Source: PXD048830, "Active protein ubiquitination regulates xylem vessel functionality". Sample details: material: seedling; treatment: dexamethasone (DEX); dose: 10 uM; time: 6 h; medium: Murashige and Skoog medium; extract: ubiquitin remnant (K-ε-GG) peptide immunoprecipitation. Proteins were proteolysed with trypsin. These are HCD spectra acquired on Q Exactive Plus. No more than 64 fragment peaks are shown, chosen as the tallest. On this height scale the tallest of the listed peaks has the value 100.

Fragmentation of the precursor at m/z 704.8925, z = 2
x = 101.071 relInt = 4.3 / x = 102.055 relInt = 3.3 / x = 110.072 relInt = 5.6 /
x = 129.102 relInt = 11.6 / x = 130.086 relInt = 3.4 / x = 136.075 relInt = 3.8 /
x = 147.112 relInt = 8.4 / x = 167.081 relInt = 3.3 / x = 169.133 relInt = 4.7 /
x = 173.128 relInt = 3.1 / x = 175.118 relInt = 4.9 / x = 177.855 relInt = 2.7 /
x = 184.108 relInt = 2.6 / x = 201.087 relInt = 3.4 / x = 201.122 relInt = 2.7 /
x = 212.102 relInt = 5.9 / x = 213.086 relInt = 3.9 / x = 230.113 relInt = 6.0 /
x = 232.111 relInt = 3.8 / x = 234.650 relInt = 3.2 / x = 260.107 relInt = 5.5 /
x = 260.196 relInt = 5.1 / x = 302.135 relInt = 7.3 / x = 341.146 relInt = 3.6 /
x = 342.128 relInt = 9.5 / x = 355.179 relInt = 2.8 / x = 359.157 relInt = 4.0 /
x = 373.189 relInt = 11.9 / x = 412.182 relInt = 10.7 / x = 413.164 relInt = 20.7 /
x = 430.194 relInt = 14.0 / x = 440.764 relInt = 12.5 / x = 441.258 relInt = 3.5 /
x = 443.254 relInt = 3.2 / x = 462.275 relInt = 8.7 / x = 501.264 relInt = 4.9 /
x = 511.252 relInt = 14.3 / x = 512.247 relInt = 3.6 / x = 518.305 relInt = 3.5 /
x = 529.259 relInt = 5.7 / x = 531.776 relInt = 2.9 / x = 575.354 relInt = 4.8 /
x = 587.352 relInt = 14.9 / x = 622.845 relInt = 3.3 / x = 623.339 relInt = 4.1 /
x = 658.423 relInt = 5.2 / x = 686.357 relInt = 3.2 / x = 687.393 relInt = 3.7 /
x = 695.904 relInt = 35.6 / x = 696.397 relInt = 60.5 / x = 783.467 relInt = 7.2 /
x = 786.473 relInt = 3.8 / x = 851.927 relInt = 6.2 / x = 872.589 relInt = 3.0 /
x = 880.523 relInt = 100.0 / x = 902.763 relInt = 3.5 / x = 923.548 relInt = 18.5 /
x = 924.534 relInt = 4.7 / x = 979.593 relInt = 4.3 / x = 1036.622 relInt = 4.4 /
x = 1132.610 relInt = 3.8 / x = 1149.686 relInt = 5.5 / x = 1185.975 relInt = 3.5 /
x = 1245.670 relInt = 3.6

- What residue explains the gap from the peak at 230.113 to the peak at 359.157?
  Observed 129.044, residue mass 129.043, matched to glutamate (E).

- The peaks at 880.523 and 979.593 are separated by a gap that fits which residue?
  The observed gap, 99.070, agrees with the residue mass of valine (V), 99.068.

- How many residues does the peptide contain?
  Residues: 12.

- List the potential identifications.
  QTEAVPPVPTK(gg)K
Estimated probability: 0.99

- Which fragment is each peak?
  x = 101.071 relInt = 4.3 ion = a1 / x = 102.055 relInt = 3.3 ion = Imm-E / x = 110.072 relInt = 5.6 ion = ? /
x = 129.102 relInt = 11.6 ion = y1-H2O / x = 130.086 relInt = 3.4 ion = y1-NH3 / x = 136.075 relInt = 3.8 ion = ? /
x = 147.112 relInt = 8.4 ion = y1 / x = 167.081 relInt = 3.3 ion = ? / x = 169.133 relInt = 4.7 ion = ? /
x = 173.128 relInt = 3.1 ion = ? / x = 175.118 relInt = 4.9 ion = ? / x = 177.855 relInt = 2.7 ion = ? /
x = 184.108 relInt = 2.6 ion = ? / x = 201.087 relInt = 3.4 ion = internal-EA / x = 201.122 relInt = 2.7 ion = ? /
x = 212.102 relInt = 5.9 ion = b2-H2O / x = 213.086 relInt = 3.9 ion = b2-NH3 / x = 230.113 relInt = 6.0 ion = b2 /
x = 232.111 relInt = 3.8 ion = ? / x = 234.650 relInt = 3.2 ion = ? / x = 260.107 relInt = 5.5 ion = ? /
x = 260.196 relInt = 5.1 ion = ? / x = 302.135 relInt = 7.3 ion = internal-TEA / x = 341.146 relInt = 3.6 ion = b3-H2O /
x = 342.128 relInt = 9.5 ion = b3-NH3 / x = 355.179 relInt = 2.8 ion = ? / x = 359.157 relInt = 4.0 ion = b3 /
x = 373.189 relInt = 11.9 ion = ? / x = 412.182 relInt = 10.7 ion = b4-H2O / x = 413.164 relInt = 20.7 ion = b4-NH3 /
x = 430.194 relInt = 14.0 ion = b4 / x = 440.764 relInt = 12.5 ion = y7²⁺ / x = 441.258 relInt = 3.5 ion = ? /
x = 443.254 relInt = 3.2 ion = ? / x = 462.275 relInt = 8.7 ion = ? / x = 501.264 relInt = 4.9 ion = a5 /
x = 511.252 relInt = 14.3 ion = b5-H2O / x = 512.247 relInt = 3.6 ion = ? / x = 518.305 relInt = 3.5 ion = ? /
x = 529.259 relInt = 5.7 ion = b5 / x = 531.776 relInt = 2.9 ion = ? / x = 575.354 relInt = 4.8 ion = ? /
x = 587.352 relInt = 14.9 ion = y4 / x = 622.845 relInt = 3.3 ion = ? / x = 623.339 relInt = 4.1 ion = ? /
x = 658.423 relInt = 5.2 ion = ? / x = 686.357 relInt = 3.2 ion = ? / x = 687.393 relInt = 3.7 ion = ? /
x = 695.904 relInt = 35.6 ion = ? / x = 696.397 relInt = 60.5 ion = ? / x = 783.467 relInt = 7.2 ion = y6 /
x = 786.473 relInt = 3.8 ion = ? / x = 851.927 relInt = 6.2 ion = ? / x = 872.589 relInt = 3.0 ion = ? /
x = 880.523 relInt = 100.0 ion = y7 / x = 902.763 relInt = 3.5 ion = ? / x = 923.548 relInt = 18.5 ion = ? /
x = 924.534 relInt = 4.7 ion = ? / x = 979.593 relInt = 4.3 ion = y8 / x = 1036.622 relInt = 4.4 ion = ? /
x = 1132.610 relInt = 3.8 ion = ? / x = 1149.686 relInt = 5.5 ion = ? / x = 1185.975 relInt = 3.5 ion = ? /
x = 1245.670 relInt = 3.6 ion = ?

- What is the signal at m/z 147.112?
  You are looking at y1 at m/z 147.112, which corresponds to the last residue (K), charge 1+.

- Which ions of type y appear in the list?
  y1, y4, y6, y7 and y8.